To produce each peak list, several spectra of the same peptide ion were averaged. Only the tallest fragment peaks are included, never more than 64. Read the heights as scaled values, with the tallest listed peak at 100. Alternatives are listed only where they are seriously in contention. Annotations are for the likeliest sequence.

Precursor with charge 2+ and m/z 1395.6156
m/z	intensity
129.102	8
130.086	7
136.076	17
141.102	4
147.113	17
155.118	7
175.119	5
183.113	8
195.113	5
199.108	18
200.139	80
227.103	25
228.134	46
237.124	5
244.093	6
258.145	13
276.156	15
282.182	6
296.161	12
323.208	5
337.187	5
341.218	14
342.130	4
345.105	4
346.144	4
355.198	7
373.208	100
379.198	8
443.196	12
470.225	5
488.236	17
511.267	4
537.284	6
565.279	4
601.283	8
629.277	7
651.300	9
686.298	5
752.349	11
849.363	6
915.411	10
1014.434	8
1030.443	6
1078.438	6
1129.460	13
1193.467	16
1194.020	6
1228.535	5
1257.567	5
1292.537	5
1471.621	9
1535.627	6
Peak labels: y(1) +K at 147.113; y(2) +E at 276.156; y(3) +P at 373.208; y(4) +D at 488.236; y(5) +Y at 651.300; y(6) +T at 752.349; y(7) +Y at 915.411; y(8) +D at 1030.443; y(10) +VQ at 1257.567; b(2) +NL at 228.134; b(3) +I at 341.218; y(1)-18 at 129.102; y(1)-17 at 130.086; y(2)-18 at 258.145; y(3)-18 at 355.198; y(4)-18 at 470.225; b(3)-18 at 323.208; a(2) at 200.139; internal PP at 195.113; internal PT at 199.108; internal PE at 227.103; internal QD at 244.093; internal PPT at 296.161; internal DPE at 342.130; internal NDD at 345.105; internal PTM(ox) at 346.144; internal PPTM(ox) at 443.196; internal PPTM(ox)W at 629.277; internal PPTM(ox)WG at 686.298; immonium Y at 136.076
Candidate: NLIPPTM(ox)WGYNDDVQDYTYDPEK
Est. probability: 0.98
Modified residues: oxidation on M7
Explained intensity: 77%
Cleavages seen: 11 of 22

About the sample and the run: Sampled organism(s): Escherichia coli. The fragments were produced by HCD.